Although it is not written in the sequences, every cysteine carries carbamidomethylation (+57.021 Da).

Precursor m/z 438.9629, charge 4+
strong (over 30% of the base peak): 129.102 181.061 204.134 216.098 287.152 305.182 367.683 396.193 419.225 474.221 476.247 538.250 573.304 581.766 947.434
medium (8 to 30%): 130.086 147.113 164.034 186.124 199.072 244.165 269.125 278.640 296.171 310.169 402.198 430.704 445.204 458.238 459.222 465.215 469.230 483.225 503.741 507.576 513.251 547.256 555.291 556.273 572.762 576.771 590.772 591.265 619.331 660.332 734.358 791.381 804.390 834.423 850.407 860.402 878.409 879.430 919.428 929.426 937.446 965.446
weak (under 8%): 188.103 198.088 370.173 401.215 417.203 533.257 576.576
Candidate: SQPVREHDGSSPGNTGK
Conf.: 99%
Modified residues: none
Elemental formula: C70H113N25O28
Explained intensity: 63%
Backbone bonds with an ion: 12 of 16
Organism: Homo sapiens
Residues whose order the peaks leave open: P3-H7
Annotation: y6 at 573.304 | y5 at 476.247 | b2 at 216.098 | y6(2+) at 287.152 | b11-H2O(2+) at 581.766 | y3 at 305.182 | y2 at 204.134 | y4 at 419.225 | b10-H2O(2+) at 538.250 | y1-H2O at 129.102 | b11(2+) at 590.772 | y15(3+) at 513.251 | internal PVREHD at 734.358 | b10(2+) at 547.256 | y1 at 147.113 | b2-NH3 at 199.072 | internal PVREH at 619.331 | y5-NH3 at 459.222 | y6-NH3 at 556.273 | internal PGN at 269.125 | y1-NH3 at 130.086 | b9(2+) at 503.741 | y6-H2O at 555.291 | y4-NH3 at 402.198 | y7 at 660.332 | y5-H2O at 458.238 | y9 at 804.390 | y6-NH3(2+) at 278.640 | b7 at 834.423 | y2-H2O at 186.124 | b2-H2O at 198.088 | y4-H2O at 401.215 | a2 at 188.103 | y16(4+) at 417.203 | internal PGNT at 370.173

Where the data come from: This sample is of Homo sapiens origin. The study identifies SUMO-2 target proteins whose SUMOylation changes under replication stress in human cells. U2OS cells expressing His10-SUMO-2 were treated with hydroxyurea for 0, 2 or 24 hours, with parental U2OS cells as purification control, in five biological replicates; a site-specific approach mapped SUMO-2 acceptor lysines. For digestion, trypsin was used. Frag. method: HCD.